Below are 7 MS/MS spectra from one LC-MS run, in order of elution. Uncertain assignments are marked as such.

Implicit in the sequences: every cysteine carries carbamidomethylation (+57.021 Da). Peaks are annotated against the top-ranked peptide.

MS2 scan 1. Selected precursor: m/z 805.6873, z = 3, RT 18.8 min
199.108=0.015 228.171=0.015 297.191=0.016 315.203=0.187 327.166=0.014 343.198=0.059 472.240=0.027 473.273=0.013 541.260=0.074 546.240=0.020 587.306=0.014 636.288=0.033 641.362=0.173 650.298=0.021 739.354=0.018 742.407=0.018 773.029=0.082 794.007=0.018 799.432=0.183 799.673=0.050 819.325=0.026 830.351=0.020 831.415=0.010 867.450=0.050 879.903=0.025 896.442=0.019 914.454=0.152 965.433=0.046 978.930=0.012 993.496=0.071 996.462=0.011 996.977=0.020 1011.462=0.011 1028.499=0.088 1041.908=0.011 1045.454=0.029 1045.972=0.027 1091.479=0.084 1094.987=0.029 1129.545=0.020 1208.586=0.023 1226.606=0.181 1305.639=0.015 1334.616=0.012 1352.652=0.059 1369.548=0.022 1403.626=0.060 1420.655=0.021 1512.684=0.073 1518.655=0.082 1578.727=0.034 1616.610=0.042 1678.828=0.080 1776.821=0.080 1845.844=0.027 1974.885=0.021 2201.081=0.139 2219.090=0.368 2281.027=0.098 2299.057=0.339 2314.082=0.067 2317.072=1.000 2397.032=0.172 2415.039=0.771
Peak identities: y3-H2O (297.191) | y3 (315.203) | internal GTPA (327.166) | y5 (473.273) | b10-H3PO4 2+ (546.240) | y7 (641.362) | b7-H3PO4 (739.354) | y8 (742.407) | precursor-H3PO4 3+ (773.029) | y9 (799.432) | precursor-H2O 3+ (799.673) | b7-H2O (819.325) | b8-H3PO4 (867.450) | y10-H2O (896.442) | y10 (914.454) | b8 (965.433) | y11-NH3 (1011.462) | y11 (1028.499) | b20-H2O 2+ (1041.908) | b10-H3PO4 (1091.479) | y12 (1129.545) | y13-H2O (1208.586) | y13 (1226.606) | y15-H3PO4 (1352.652) | b12-H2O (1369.548) | b13-H3PO4 (1403.626) | b14-H3PO4 (1518.655) | y16 (1578.727) | b14 (1616.610) | precursor (2415.039)
Proposed peptides:
#1 VDES[+79.9663]PTKKGS[+79.9663]PTNN[+0.9840]GTPAGTPAK (highly likely)
Backbone bonds with an ion: 11 of 22

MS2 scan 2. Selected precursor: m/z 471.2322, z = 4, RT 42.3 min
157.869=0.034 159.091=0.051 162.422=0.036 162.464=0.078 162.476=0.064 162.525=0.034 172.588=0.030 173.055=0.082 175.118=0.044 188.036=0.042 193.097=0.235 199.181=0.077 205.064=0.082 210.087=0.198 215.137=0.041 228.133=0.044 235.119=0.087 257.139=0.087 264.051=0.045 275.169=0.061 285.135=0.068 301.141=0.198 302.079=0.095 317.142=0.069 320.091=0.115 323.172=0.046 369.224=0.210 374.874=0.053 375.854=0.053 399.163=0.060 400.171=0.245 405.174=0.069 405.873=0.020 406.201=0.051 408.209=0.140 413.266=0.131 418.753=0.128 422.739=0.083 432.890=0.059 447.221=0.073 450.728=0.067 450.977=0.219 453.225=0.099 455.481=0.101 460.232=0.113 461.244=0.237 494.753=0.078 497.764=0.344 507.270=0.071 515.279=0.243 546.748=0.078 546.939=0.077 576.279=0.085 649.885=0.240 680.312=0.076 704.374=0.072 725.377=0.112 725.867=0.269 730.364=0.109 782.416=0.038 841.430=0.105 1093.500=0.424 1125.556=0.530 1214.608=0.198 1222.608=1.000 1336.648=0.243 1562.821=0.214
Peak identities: imm. W (159.091) | b2 (173.055) | y2 (275.169) | b3-H2O (302.079) | b3 (320.091) | y8 3+ (375.854) | y9 3+ (408.209) | y3 (461.244) | y7 2+ (494.753) | y4 (576.279) | y5 (704.374) | y11 2+ (725.377) | y6 (841.430) | y8 (1125.556) | y9 (1222.608) | y10 (1336.648) | y12 (1562.821)
Proposed peptides:
#1 N[+0.9840]GM[+15.9949]ILNPHFHKDWQK (highly likely)
Backbone bonds with an ion: 12 of 14

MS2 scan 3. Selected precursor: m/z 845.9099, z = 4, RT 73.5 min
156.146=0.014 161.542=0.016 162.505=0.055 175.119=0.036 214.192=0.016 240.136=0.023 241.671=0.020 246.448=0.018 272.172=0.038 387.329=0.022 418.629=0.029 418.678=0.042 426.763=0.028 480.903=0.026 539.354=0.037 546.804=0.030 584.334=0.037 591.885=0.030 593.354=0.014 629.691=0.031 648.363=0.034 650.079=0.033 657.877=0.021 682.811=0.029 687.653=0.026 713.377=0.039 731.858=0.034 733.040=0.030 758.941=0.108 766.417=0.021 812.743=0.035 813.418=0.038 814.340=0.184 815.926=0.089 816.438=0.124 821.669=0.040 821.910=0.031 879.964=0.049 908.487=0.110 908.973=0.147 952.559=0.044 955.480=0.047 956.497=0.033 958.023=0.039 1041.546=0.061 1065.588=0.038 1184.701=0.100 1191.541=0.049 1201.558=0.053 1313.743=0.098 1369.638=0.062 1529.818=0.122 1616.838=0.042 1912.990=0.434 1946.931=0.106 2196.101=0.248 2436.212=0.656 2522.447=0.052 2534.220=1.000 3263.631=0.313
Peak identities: y1 (175.119) | a2 (214.192) | b5 (584.334) | y11-H2O 2+ (648.363) | b6 (713.377) | y14 2+ (815.926) | y15 2+ (879.964) | y16 2+ (908.487) | b9 (955.480) | y10 (1184.701) | b11 (1201.558) | y11 (1313.743) | b13-H3PO4 (1369.638) | y13 (1529.818) | y17 (1912.990) | y20-H3PO4 (2196.101)
Proposed peptides:
#1 KINDLEGGQMDVS[+79.9663]PGQTTDEPVHPVNIPRR via the M+1 peak (highly likely)
Backbone bonds with an ion: 12 of 29
Source protein: Unconventional myosin-Va (LOC113118553, A0A6P6RCU3)

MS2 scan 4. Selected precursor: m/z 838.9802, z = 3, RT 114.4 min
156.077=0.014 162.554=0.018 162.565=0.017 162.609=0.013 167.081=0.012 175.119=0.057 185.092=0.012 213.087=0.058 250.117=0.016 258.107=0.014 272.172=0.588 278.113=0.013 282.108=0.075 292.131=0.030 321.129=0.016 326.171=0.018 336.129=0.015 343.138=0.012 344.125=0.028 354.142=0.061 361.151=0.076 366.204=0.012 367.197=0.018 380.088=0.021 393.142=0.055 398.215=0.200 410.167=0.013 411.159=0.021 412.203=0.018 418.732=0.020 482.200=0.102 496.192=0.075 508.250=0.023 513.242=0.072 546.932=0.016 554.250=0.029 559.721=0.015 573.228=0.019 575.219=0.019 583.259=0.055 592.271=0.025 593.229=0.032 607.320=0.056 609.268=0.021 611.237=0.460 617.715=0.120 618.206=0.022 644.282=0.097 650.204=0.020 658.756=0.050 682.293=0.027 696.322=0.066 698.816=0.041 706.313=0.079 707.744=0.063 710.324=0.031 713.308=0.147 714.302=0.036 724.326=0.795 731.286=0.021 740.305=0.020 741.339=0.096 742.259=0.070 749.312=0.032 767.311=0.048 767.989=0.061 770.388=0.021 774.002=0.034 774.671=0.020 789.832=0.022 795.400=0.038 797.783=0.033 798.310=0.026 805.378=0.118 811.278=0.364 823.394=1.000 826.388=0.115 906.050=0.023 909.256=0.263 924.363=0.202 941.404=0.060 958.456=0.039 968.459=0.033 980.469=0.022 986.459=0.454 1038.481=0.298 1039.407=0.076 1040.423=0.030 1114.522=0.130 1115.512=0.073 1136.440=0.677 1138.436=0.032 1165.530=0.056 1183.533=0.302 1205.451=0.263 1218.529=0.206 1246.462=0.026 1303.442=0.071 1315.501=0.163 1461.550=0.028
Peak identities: y1 (175.119) | internal PD-CO (185.092) | internal PD (213.087) | internal GAE (258.107) | y2 (272.172) | internal YQ (292.131) | internal PDI (326.171) | b3-H2O (336.129) | b3 (354.142) | internal S[+79.9663]PD (380.088) | y4-H3PO4 (398.215) | b4 (411.159) | b8 2+ (412.203) | b5 (482.200) | y4 (496.192) | y5-H3PO4 (513.242) | b11-H3PO4 2+ (592.271) | b6-H2O (593.229) | b6 (611.237) | y10 2+ (617.715) | y6-H3PO4 (644.282) | b7-H2O (706.313) | b7 (724.326) | y6 (742.259) | a8 (795.400) | y13-H3PO4 2+ (797.783) | b8-H2O (805.378) | y7-H3PO4 (811.278) | b8 (823.394) | y7 (909.256) | y8-H3PO4 (924.363) | b9 (986.459) | b10 (1114.522) | y10-H3PO4 (1136.440) | b11-H3PO4 (1183.533) | y11-H3PO4 (1303.442)
Proposed peptides:
#1 TDHGAEIVYQS[+79.9663]PDIS[+79.9663]MDGS[+79.9663]PR (almost certain)
Backbone bonds with an ion: 14 of 20

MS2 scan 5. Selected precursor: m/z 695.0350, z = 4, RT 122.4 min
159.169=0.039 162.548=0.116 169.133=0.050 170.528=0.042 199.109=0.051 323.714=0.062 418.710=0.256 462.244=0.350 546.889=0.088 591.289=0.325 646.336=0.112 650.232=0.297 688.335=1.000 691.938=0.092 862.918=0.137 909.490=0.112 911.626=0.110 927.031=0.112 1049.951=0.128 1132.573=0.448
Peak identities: y3 (462.244) | y4 (591.289) | y5 (688.335) | y13 2+ (862.918) | y9 (1132.573)
Proposed peptides:
#1 DPYHS[+79.9663]DEEYYEHPLFSPEWTR (more likely than not)
#2 DPY[+79.9663]HSDEEYYEHPLFSPEWTR (less likely)
#3 DPYHSDEEYYEHPLFS[+79.9663]PEWTR (less likely)
Too few site-determining ions to place the modification firmly.

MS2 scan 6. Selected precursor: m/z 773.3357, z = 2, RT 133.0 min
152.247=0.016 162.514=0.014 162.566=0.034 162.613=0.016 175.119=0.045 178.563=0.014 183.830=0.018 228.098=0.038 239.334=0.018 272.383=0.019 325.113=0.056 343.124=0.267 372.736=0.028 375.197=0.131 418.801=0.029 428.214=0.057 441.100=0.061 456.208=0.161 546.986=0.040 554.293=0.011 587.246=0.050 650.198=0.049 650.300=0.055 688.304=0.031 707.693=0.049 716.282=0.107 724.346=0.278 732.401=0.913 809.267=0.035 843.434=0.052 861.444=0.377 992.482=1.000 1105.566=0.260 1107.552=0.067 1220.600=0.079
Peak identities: y1 (175.119) | b3-H3PO4 (228.098) | b4-H3PO4 (343.124) | y3 (375.197) | b4 (441.100) | b5-H3PO4 (456.208) | b6-H3PO4 (587.246) | b7-H3PO4 (716.282) | precursor-H3PO4 2+ (724.346) | y6 (732.401) | y7-H2O (843.434) | y7 (861.444) | y8 (992.482) | y9 (1105.566) | y10 (1220.600)
Proposed peptides:
#1 S[+79.9663]ASDIMEPFIAER (more likely than not)
#2 SAS[+79.9663]DIMEPFIAER (less likely)
Too few site-determining ions to place the modification firmly.

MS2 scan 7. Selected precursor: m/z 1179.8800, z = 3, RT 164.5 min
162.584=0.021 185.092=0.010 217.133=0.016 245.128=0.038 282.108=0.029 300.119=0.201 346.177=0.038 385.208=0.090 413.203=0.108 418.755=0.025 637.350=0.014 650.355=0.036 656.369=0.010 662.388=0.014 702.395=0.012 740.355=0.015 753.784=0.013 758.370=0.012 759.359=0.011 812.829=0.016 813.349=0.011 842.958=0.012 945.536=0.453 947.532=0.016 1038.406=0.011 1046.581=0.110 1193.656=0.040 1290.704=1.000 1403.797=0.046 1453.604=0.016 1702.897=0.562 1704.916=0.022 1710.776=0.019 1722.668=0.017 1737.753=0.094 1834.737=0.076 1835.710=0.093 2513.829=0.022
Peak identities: internal PS (185.092) | y2-NH3 (245.128) | internal PFT (346.177) | internal TPSV (385.208) | internal SDLP (413.203) | y12-NH3 2+ (637.350) | y6 (662.388) | y13 2+ (702.395) | y9 (945.536) | y10 (1046.581) | y11 (1193.656) | y12 (1290.704) | y13 (1403.797)
Proposed peptides:
#1 DTS[+79.9663]AGVFGDRWSDEAGISSDLPFTPSVSTVISR via the M+1 peak (less likely)
#2 DTSAGVFGDRWSDEAGIS[+79.9663]SDLPFTPSVSTVISR via the M+1 peak (less likely)
#3 DTSAGVFGDRWS[+79.9663]DEAGISSDLPFTPSVSTVISR via the M+1 peak (less likely)
#4 DTSAGVFGDRWSDEAGISS[+79.9663]DLPFTPSVSTVISR via the M+1 peak (less likely)
Too few site-determining ions to place the modification firmly.

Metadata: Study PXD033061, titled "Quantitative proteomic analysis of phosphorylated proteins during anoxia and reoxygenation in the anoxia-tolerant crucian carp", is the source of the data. The sample was sourced from Carassius carassius. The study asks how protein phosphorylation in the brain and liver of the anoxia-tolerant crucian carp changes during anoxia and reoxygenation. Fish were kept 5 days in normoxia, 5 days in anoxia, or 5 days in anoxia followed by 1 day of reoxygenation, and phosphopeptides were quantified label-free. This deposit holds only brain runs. Conditions of this sample: material: brain; extract: phosphopeptides (TiO2 enrichment). Protease used: trypsin. Acquisition instrument: Q Exactive.